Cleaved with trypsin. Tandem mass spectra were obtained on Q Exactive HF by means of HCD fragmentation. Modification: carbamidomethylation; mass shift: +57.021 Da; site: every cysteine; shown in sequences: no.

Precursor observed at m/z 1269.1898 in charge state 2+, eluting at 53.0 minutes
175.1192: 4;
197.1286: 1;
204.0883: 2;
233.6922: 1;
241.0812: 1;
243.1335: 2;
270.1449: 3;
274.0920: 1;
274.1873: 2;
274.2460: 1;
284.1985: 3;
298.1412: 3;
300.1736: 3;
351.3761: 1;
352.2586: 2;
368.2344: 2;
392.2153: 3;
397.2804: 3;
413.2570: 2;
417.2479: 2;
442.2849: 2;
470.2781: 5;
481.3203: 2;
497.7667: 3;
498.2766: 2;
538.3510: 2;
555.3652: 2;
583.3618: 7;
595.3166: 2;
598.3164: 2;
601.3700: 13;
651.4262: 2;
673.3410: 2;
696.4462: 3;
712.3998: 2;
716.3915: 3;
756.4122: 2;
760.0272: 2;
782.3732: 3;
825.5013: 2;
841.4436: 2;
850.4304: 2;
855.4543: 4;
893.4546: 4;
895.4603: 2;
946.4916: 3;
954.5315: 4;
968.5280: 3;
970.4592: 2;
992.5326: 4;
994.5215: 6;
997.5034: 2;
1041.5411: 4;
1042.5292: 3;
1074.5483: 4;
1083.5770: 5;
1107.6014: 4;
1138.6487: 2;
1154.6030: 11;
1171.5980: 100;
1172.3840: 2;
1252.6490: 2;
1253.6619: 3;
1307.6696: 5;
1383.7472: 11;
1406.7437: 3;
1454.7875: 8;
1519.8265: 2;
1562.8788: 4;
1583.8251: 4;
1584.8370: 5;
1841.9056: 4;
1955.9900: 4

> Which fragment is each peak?
175.1192 y1, 197.1286 internal-VP, 243.1335 internal-LE, 284.1985 b3, 300.1736 internal-LW, 413.2570 internal-LLW, 417.2479 y3, 442.2849 a4, 470.2781 b4, 555.3652 a5, 583.3618 b5, 601.3700 y5, 696.4462 b6, 716.3915 y6, 825.5013 b7, 946.4916 y8, 954.5315 b8, 1074.5483 y10, 1083.5770 b9, 1154.6030 b10, 1171.5980 y11, 1252.6490 y12-H2O, 1253.6619 y12-NH3, 1383.7472 y13, 1454.7875 y14, 1583.8251 y15, 1584.8370 y15 iso1, 1841.9056 y17

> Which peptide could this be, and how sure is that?
GLLWLLEEEALVPGATEDALLER - very likely, 90%

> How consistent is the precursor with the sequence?
The error is +8.9 ppm, given a calculated m/z of 1269.1785.

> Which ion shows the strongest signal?
Ion: y11. m/z: 1171.5980. Corresponds to the last 11 residues (PGATEDALLER), charge 1+.